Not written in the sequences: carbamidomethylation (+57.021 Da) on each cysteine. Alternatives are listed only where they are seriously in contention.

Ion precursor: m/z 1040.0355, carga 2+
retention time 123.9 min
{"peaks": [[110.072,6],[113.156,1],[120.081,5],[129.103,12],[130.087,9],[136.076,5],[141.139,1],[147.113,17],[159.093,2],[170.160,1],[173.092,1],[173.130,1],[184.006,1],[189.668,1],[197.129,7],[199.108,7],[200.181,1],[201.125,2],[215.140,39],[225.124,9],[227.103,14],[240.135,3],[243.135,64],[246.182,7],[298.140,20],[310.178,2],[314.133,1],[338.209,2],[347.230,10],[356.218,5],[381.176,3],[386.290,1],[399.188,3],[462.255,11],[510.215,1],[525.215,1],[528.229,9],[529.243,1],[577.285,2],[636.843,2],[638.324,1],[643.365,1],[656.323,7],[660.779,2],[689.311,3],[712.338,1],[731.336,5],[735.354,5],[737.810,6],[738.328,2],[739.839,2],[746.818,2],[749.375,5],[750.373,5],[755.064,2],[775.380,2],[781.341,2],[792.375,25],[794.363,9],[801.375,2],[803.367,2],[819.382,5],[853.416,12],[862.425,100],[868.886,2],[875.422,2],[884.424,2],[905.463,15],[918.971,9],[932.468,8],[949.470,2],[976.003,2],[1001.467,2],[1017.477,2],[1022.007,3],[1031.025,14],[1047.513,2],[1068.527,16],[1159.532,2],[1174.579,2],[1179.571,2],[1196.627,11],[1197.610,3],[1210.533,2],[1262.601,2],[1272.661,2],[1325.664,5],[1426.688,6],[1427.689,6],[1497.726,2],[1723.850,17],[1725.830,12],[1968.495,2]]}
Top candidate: ELIPEATEKYLGGTDDTVK (prob. 99%)
Calculated mass: 2078.0419 Da
Precursor error: +7.0 ppm
Explained intensity: 77%
Bonds covered: 15 of 18
Source protein: Liver carboxylesterase 1 (CES1, P23141)
Taxon: Homo sapiens
Measured neutral mass: 2078.056 Da
Stretches of unproven order: E1-L2, P4-E5, G13-T14
Assigned peaks:
mz,ion
129.103,y1-H2O
130.087,y1-NH3
136.076,immonium Y
147.113,y1
173.092,internal-AT
173.130,internal-TV-CO
199.108,internal-PE-CO
201.125,internal-TV
215.140,a2
225.124,b2-H2O
227.103,internal-PE
243.135,b2
246.182,y2
298.140,internal-PEA
338.209,b3-H2O
347.230,y3
356.218,b3
399.188,internal-PEAT
462.255,y4
528.229,internal-PEATE
577.285,y5
656.323,internal-PEATEK
735.354,y7
749.375,y14++
792.375,y8
853.416,y16-H2O++
862.425,y16++
905.463,y9
918.971,y17++
1031.025,prec-H2O++
1068.527,y10
1196.627,y11
1325.664,y12
1426.688,y13
1427.689,y13 13C
1497.726,y14
1723.850,y16

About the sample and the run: The specimen is from Homo sapiens. Experimental condition: method: Q Exactive, LC-MS/MS. Protein digestion was performed with trypsin. Fragmentation | HCD.